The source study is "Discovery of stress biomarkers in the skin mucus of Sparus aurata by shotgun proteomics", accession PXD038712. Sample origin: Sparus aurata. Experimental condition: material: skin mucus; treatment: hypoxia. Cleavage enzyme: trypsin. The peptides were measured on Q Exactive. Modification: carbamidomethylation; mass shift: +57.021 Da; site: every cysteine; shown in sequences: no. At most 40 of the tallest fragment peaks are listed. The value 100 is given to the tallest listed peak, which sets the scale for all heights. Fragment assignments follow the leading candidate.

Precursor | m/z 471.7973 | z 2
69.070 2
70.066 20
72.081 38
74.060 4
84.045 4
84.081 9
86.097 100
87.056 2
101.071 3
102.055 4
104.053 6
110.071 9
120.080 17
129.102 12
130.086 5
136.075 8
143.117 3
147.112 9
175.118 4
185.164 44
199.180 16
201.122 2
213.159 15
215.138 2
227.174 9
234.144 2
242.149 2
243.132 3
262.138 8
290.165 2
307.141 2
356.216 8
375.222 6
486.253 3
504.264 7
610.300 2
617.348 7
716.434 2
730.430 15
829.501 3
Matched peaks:
72.08: imm(V)
84.05: imm(E-H2O)
84.08: imm(K-NH3)
86.10: imm(L/I)
102.06: imm(E)
129.10: y1-H2O+
130.09: y1-NH3+
147.11: y1+
185.16: a2+
199.18: internal LI-CO
213.16: b2+
215.14: internal IE-CO
227.17: internal LI
243.13: internal IE
262.14: y2+
356.22: internal LIE
375.22: y3+
486.25: y4-H2O+
504.26: y4+
617.35: y5+
730.43: y6+
829.50: y7+
Potential peptides:
  LVLIELDK, 50%
  LVLIEIDK, 50%